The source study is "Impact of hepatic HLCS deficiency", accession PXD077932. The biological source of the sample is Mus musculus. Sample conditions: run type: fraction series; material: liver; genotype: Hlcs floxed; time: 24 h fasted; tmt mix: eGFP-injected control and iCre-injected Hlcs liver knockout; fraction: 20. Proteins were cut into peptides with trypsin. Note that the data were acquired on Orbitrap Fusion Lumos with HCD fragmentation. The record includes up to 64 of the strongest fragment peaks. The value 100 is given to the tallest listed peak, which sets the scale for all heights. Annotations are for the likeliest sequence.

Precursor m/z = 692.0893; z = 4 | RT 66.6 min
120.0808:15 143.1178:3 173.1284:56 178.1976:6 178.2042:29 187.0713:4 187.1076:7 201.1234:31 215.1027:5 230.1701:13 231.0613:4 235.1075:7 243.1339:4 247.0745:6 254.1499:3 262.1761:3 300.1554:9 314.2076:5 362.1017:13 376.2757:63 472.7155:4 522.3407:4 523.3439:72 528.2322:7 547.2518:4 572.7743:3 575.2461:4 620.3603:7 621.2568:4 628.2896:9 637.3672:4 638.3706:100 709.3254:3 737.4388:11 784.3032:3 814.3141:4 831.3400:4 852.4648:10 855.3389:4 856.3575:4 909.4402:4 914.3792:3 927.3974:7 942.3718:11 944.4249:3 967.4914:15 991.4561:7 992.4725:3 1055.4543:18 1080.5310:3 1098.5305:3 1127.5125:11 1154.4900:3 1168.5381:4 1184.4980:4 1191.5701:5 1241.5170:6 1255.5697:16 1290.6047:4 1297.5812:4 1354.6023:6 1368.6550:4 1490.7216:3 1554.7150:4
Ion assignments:
  376.2757 y1
  523.3439 y2
  262.1761 y2++
  638.3706 y3
  737.4388 y4
  852.4648 y5
  967.4914 y6
  1098.5305 y7
  201.1234 b2
  314.2076 b3
  909.4402 b9
  1127.5125 b11
  1255.5697 b12
  628.2896 b12++
  1368.6550 b13
  1554.7150 b15
  620.3603 y3-H2O
  1080.5310 y7-H2O
  992.4725 b10-CH4SO
  1191.5701 b12-CH4SO
  1490.7216 b15-CH4SO
  173.1284 a2
  187.0713 internal AD
  187.1076 internal DV-CO
  215.1027 internal DV
  231.0613 internal DD
  243.1339 internal IE
  247.0745 internal MD
  300.1554 internal IEG
  362.1017 internal MDD
  120.0808 immonium F
  230.1701 cleaved tag
ID: TVLSANADHM[+15.9949]AQIEGLMDDVDFK[+229.1629]
Certainty: 98%
Other possibilities: none
Elemental formula: C115[13C]4H190N29[15N]O41S2
Theoretical neutral mass: 2764.3251 Da
Share of listed intensity explained: 74%
Backbone bonds with an ion: 14 of 22
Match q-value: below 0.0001
Protein match: Hypoxia up-regulated protein 1 (Hyou1, Q9JKR6)
Position in protein: 318-340
Taxon: Mus musculus
Neutral mass: 2764.328 Da